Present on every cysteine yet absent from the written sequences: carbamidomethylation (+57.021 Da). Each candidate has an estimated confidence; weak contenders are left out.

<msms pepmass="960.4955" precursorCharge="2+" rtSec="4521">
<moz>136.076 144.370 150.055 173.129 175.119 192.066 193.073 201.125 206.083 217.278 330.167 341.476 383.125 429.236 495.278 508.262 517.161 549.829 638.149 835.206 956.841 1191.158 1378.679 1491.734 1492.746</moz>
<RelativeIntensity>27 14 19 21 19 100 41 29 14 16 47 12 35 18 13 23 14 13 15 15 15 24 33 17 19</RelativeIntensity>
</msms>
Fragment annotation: 175.119 y1 | 508.262 y3 | 1378.679 y11 | 1491.734 y12 | 201.125 b2 | 330.167 b3 | 429.236 b4 | 173.129 a2 | 1492.746 y12 13C
Peptide matches:
  SLEVIGDIDELLDWFR - 90%
Modified residues: none
Theoretical neutral mass: 1918.9676 Da
Matched intensity: 37%
Backbone bonds with an ion: 6 of 15
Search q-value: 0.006
Stretches of unproven order: S1-L2, G6-D13, W14-F15

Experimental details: Digest: trypsin. These spectra were measured on Q Exactive HF.